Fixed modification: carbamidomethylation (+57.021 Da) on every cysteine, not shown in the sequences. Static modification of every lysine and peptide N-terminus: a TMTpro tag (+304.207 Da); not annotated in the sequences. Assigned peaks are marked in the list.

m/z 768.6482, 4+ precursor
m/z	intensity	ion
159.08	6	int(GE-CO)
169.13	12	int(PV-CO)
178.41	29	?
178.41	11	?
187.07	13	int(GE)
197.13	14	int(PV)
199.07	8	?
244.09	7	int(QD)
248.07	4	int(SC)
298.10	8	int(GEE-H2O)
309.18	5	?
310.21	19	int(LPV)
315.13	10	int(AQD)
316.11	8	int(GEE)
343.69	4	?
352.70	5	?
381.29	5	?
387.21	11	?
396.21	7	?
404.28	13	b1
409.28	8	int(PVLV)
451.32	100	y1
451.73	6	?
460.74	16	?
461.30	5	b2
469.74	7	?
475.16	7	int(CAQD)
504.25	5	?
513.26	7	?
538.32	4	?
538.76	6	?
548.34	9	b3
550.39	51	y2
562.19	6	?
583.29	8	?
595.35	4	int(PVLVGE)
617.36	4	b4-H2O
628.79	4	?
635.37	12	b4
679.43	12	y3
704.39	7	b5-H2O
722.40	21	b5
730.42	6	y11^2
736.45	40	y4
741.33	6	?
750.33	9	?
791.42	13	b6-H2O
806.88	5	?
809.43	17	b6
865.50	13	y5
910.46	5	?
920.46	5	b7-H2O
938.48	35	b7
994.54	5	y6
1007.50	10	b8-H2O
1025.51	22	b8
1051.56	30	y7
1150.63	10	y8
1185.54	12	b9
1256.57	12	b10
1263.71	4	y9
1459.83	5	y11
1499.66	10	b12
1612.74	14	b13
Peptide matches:
1) VGSSSSESCAQDLPVLVGEEGEVK, 99%
Cleavages seen: 21 of 23
From protein: Protein SCAF11 (SCAF11, Q99590)
Position in protein: 470-493
Protein's organism: Homo sapiens

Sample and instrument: The sample comes from Homo sapiens. Experimental condition: strain: HCT116; material: cell lysate; extract: soluble fraction after 48-58 °C heat gradient; multiplexed treatments: water control, O-acetyl-ADP-ribose, ADP-ribose, nicotinamide, NAD, AMP (1 mM each). The peptides come from proteins digested with trypsin. Measured on Orbitrap Fusion Lumos (HCD).